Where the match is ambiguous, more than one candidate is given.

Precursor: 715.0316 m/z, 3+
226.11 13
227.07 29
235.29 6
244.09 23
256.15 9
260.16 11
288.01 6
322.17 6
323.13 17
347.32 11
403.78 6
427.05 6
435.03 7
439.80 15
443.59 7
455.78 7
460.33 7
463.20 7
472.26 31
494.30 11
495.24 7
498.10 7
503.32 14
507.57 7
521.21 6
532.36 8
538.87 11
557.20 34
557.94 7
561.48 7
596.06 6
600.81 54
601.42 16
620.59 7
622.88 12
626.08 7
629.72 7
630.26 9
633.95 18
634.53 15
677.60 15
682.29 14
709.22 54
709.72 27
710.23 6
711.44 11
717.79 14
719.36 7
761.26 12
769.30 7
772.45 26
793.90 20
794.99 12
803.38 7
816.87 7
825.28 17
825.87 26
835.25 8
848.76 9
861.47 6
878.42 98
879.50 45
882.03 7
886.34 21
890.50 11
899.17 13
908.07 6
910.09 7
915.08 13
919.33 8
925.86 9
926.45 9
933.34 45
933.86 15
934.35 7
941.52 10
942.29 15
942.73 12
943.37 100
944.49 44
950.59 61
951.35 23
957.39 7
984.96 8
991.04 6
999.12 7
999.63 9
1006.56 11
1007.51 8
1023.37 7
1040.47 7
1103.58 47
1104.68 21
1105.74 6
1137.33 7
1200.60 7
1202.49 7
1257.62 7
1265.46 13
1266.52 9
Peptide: SRPTDSQNGPPKPASEFSIK [near certain, 99%]
Calculated monoisotopic mass: 2142.0705 Da
Explained intensity: 64%
Bonds covered: 14 of 19
Observed mass: 2142.073 Da
Residues the ladder does not order: S1-R2, P3-D5, S6-Q7, S15-E16
Interpreted peaks:
m/z 226.11: b(2)-H2O
m/z 227.07: b(2)-NH3
m/z 244.09: b(2)
m/z 260.16: y(2)
m/z 323.13: b(3)-H2O or b(6)^2+
m/z 347.32: y(3)
m/z 439.80: y(8)^2+
m/z 472.26: b(9)^2+
m/z 494.30: y(4)
m/z 557.20: b(5)
m/z 600.81: y(11)^2+
m/z 682.29: b(13)^2+
m/z 709.22: precursor-H2O^3+
m/z 717.79: b(14)^2+
m/z 772.45: b(7)
m/z 793.90: y(15)^2+
m/z 825.87: b(16)^2+
m/z 861.47: y(8)-NH3
m/z 878.42: y(8)
m/z 879.50: y(8) 13C
m/z 886.34: b(8)
m/z 899.17: b(17)^2+
m/z 926.45: b(9)-NH3
m/z 933.34: b(18)-H2O^2+
m/z 941.52: y(18)-H2O^2+
m/z 942.73: b(18)^2+
m/z 943.37: b(9)
m/z 944.49: b(9) 13C
m/z 950.59: y(18)^2+
m/z 999.12: b(19)^2+
m/z 1006.56: y(9)
m/z 1007.51: y(9) 13C
m/z 1023.37: b(10)-NH3
m/z 1040.47: b(10)
m/z 1103.58: y(10)
m/z 1104.68: y(10) 13C
m/z 1200.60: y(11)
m/z 1257.62: y(12)
m/z 1265.46: b(12)
m/z 1266.52: b(12) 13C

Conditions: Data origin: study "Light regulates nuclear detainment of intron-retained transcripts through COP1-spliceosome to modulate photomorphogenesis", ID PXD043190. Sample organism: Arabidopsis thaliana. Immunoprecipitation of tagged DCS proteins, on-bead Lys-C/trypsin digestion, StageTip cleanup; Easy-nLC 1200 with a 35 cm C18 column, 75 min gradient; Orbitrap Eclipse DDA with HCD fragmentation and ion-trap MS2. The sample: genotype: DCS5 overexpression (YFP tag); treatment: immunoprecipitation bait DCS5 (YFP tag). Digestion enzyme: trypsin. Fragmentation type: HCD. MS2 resolution: low (0.5 m/z tolerance).